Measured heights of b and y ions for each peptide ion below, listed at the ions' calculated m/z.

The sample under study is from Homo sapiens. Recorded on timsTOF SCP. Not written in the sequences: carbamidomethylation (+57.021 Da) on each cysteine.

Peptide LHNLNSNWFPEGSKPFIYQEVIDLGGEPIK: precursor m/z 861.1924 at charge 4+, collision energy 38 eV
357.2496 869 y3
365.1932 313 b3
478.2773 652 b4
490.2408 825 b8 2+
520.8030 695 y10 2+
543.3137 573 y5
600.3351 999 y6
793.3951 356 b7
828.4462 452 y8
941.5302 634 y9
979.4744 521 b8
991.4996 599 b17 2+

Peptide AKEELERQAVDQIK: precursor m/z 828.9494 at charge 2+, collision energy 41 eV
329.1819 717 b3
388.2554 999 y3
503.2824 277 y4
602.3508 460 y5
700.3512 863 b6
801.4465 246 y7
957.5476 366 y8
1086.5902 220 y9
1199.6743 419 y10
1269.6433 209 b11
1397.7019 241 b12
1585.8544 167 y13

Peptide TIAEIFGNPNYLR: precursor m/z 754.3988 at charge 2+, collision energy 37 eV
288.2030 946 y2
415.2187 999 b4
528.3028 762 b5
833.4265 776 y7
980.4948 815 y8
1293.6586 710 y11

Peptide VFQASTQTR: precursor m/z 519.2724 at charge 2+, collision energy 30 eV
375.2027 285 b3
404.2252 743 y3
505.2729 999 y4
592.3049 487 y5
663.3420 999 y6
791.4006 758 y7
938.4690 389 y8

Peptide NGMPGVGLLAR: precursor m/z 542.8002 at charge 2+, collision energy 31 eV
303.1122 999 b3
359.2401 586 y3
529.3456 324 y5
628.4141 717 y6
685.4355 551 y7
782.4883 847 y8

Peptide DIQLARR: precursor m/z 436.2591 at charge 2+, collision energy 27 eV
357.1768 823 b3
402.2572 444 y3
470.2609 240 b4
515.3412 495 y4
541.2980 412 b5
643.3998 999 y5
697.3992 435 b6

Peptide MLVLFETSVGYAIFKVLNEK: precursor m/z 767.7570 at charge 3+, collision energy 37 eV
245.1318 480 b2
344.2002 999 b3
390.1983 875 y3
457.2843 240 b4
503.2824 273 y4
531.3213 249 y9 2+
602.3508 361 y5
604.3527 298 b5
641.3637 225 y11 2+
690.8979 389 y12 2+
730.4457 285 y6
733.3953 158 b6
734.4139 164 y13 2+
784.9377 540 y14 2+
834.4430 70 b7
849.4590 289 y15 2+
850.4600 276 b15 2+
877.5142 340 y7
922.9933 489 y16 2+
979.5353 200 y17 2+
990.5983 343 y8
1029.0695 164 y18 2+
1061.6354 237 y9
1224.6987 152 y10
1281.7201 97 y11
1467.8206 106 y13

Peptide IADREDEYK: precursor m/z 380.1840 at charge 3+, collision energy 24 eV
310.1761 511 y2
439.2187 402 y3
456.2565 280 b4
477.7118 466 y7 2+
513.2303 999 y8 2+
554.2457 271 y4

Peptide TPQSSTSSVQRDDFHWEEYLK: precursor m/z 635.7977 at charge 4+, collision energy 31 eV
414.1983 979 b4
434.2160 979 y6 2+
576.2797 673 y8 2+
681.3454 742 y5
776.3421 999 b8
867.4247 692 y6
1003.4691 504 b10
1063.9926 870 y17 2+

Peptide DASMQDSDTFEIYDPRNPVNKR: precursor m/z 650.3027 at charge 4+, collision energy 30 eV
303.2139 302 y2
417.2568 168 y3
490.7910 964 y8 2+
533.2025 134 b5
548.3045 432 y9 2+
629.8362 999 y10 2+
648.2294 310 b6
686.3782 543 y11 2+
750.8995 333 y12 2+
824.4337 479 y13 2+
850.2883 145 b8
874.9576 429 y14 2+
936.3912 280 b16 2+
951.3360 34 b9
975.9871 306 y16 2+
1033.5005 237 y17 2+
1098.4044 38 b10
1227.4470 234 b11